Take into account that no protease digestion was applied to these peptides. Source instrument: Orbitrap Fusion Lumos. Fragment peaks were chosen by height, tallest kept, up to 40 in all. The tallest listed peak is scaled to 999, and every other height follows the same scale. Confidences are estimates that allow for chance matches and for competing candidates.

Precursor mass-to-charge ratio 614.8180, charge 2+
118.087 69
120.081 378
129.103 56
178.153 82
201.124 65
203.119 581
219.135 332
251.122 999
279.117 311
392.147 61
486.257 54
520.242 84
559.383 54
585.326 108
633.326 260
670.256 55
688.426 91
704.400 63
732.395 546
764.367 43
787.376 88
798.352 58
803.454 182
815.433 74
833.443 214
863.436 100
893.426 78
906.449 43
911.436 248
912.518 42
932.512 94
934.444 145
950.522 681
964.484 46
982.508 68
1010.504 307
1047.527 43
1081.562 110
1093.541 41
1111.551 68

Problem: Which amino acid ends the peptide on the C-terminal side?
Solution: Valine (V)

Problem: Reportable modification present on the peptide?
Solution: The answer is no.

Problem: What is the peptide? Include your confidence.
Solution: FMFDEKLVTV (prob. 99%)

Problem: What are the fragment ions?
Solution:
* 118.087 = y1
* 219.135 = y2
* 559.383 = y5
* 688.426 = y6
* 803.454 = y7
* 950.522 = y8
* 1081.562 = y9
* 279.117 = b2
* 670.256 = b5
* 798.352 = b6
* 911.436 = b7
* 1010.504 = b8
* 1111.551 = b9
* 201.124 = y2-H2O
* 932.512 = y8-H2O
* 893.426 = b7-H2O
* 1093.541 = b9-H2O
* 251.122 = a2
* 982.508 = a8
* 392.147 = FDE internal
* 486.257 = DEKL internal
* 520.242 = FDEK internal
* 120.081 = F immonium